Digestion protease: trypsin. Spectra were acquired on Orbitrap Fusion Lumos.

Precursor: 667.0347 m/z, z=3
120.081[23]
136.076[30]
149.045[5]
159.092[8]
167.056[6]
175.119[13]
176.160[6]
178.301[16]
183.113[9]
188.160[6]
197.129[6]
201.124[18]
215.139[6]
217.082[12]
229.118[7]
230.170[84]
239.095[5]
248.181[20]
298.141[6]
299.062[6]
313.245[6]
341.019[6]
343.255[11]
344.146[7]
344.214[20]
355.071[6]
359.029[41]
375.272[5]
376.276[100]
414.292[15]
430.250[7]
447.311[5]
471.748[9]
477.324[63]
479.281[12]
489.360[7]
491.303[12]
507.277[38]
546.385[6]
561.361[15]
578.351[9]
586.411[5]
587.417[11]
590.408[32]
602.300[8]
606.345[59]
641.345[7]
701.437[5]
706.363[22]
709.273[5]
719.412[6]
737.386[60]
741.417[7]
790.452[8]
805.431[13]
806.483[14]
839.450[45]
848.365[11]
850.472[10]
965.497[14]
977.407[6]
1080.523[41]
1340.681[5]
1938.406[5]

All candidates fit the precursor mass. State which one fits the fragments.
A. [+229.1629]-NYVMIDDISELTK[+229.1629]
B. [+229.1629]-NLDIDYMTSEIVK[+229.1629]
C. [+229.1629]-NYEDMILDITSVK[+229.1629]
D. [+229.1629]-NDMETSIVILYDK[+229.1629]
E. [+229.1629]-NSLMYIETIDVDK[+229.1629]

Candidate A: [+229.1629]-NYVMIDDISELTK[+229.1629]. For the b and y ions, the match counts are 11 for A, 2 for B, 3 for C, 3 for D and 3 for E.

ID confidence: almost certain, 99%
Fragment matches: 376.276 (y1); 477.324 (y2); 590.408 (y3); 806.483 (y5); 344.214 (b1); 507.277 (b2); 606.345 (b3); 737.386 (b4); 850.472 (b5); 965.497 (b6); 1080.523 (b7); 701.437 (y4-18); 479.281 (a2); 578.351 (a3); 183.113 (int. IS-18); 197.129 (int. LT-18); 201.124 (int. IS); 215.139 (int. LT); 217.082 (int. SE); 229.118 (int. ID); 344.146 (int. IDD); 136.076 (imm(Y)); 230.170 (cleaved tag)